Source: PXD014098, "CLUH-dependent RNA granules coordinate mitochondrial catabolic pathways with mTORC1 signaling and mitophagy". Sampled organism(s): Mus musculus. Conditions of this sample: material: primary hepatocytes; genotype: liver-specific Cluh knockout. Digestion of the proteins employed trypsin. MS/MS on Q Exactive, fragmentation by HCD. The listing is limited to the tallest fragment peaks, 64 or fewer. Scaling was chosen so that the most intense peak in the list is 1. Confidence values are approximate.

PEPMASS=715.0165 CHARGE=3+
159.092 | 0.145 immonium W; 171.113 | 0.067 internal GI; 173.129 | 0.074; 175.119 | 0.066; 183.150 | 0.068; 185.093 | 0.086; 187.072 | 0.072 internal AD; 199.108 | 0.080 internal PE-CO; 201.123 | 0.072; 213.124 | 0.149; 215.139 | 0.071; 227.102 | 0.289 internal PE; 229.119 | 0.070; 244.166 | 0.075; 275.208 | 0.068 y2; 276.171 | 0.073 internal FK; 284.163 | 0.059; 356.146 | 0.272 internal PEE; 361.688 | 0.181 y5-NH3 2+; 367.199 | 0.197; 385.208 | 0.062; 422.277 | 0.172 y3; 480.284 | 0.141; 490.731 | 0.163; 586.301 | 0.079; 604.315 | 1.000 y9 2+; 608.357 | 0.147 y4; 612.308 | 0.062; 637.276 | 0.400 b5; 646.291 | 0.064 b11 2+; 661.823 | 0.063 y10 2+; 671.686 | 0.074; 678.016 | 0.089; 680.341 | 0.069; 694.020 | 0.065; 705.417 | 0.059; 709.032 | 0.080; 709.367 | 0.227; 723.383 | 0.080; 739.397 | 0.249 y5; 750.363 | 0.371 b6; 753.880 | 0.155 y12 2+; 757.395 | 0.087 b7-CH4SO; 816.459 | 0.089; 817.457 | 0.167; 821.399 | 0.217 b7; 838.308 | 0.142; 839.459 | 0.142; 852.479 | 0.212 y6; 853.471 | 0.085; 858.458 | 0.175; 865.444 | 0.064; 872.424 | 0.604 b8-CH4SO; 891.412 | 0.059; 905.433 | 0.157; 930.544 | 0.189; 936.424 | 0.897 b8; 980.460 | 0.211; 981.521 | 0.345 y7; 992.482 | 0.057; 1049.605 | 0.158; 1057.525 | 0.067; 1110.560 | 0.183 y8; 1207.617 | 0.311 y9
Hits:
* M(+15.99)REFGIADPEEIMWFKK | confident
Elemental formula: C98H147N23O27S2; Error: -0.1 ppm; Intensity explained: 63%; Bonds covered: 11 of 16; Precursor neutral mass: 2142.028 Da; Order not fixed by the main ion series: M1-G5